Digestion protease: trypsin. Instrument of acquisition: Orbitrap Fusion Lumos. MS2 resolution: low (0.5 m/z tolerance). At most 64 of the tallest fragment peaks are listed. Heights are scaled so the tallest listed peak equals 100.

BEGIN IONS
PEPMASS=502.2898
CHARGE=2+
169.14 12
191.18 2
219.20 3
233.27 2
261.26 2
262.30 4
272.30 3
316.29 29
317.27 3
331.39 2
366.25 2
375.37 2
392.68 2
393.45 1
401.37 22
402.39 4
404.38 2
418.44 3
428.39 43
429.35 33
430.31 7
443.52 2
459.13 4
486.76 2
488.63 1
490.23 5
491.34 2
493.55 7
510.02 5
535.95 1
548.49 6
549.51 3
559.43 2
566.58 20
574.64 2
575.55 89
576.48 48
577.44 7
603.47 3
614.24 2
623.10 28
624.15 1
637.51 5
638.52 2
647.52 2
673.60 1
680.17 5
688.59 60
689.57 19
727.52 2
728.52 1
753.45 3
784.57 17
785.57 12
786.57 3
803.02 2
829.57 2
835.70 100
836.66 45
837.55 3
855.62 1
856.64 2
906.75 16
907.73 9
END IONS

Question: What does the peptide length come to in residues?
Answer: It has 9 residues.

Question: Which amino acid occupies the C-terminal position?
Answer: Arginine, symbol R.

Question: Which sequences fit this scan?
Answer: PAFIFPGVR
Probability correct: 0.99

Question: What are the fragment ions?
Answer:
169.14,b2
316.29,b3
401.37,a4
418.44,y7++
428.39,y4
493.55,precursor-H2O++
548.49,a5
575.55,y5
688.59,y6
689.57,y6 isotope
829.57,b8
835.70,y7
836.66,y7 isotope
906.75,y8
907.73,y8 isotope

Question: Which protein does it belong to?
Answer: Glycosyltransferase (SELMODRAFT_144884, D8R9K6), residues 65 to 73; the same sequence is also encoded elsewhere (other genes: 1).

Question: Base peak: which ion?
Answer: The ion y7 accounts for m/z 835.70: the last 7 residues (FIFPGVR), charge 1+.

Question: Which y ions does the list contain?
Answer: y4, y5, y6, y7 and y8.

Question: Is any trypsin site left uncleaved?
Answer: No site was missed.